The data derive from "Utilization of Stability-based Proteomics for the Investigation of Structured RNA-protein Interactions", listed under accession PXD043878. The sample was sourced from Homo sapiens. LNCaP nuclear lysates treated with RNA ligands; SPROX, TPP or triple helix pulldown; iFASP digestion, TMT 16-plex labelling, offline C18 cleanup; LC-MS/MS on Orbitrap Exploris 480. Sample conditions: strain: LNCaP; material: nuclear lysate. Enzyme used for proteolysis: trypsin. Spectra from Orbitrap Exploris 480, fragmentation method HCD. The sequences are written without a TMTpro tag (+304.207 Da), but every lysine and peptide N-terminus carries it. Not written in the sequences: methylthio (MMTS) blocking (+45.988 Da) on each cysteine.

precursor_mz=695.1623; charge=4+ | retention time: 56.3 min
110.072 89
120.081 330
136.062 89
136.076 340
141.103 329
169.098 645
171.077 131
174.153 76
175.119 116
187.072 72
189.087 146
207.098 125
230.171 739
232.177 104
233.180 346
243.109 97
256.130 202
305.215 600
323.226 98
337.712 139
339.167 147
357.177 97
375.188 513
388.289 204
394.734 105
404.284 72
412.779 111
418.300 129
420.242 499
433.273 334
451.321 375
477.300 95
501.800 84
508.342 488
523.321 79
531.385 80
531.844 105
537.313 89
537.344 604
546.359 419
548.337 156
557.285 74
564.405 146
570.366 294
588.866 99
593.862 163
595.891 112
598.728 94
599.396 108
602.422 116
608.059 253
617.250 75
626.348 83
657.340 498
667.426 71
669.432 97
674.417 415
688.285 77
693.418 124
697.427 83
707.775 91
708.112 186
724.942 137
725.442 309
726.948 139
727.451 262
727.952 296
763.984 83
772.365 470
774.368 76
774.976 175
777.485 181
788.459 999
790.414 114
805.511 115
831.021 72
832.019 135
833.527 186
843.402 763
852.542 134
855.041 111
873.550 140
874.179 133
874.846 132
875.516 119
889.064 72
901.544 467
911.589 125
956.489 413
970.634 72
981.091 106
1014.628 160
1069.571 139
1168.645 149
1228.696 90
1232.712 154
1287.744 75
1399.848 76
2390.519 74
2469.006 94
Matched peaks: 305.215 (intact tag) | 420.242 (b1) | 451.321 (y1) | 508.342 (y2) | 531.844 (b4^2+) | 537.344 (b6^3+) | 570.366 (b7^3+) | 608.059 (b8^3+) | 657.340 (y3) | 669.432 (b10^3+) | 707.775 (b11^3+) | 708.112 (b11^3+ M+1) | 772.365 (y4) | 805.511 (b6^2+) | 843.402 (y5) | 852.542 (b2) | 855.041 (b7^2+) | 911.589 (b8^2+) | 956.489 (y6) | 1069.571 (y7) | 1168.645 (y8)
Leading candidate: DKPLKDVIIADCGK (confidence 99%)
PTMs: only the fixed ones | Chemical formula: C99[13C]28H217N21[15N]8O33S2 | Cleavages seen: 11 of 13 | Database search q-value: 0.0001 | Observed mass: 2776.620 Da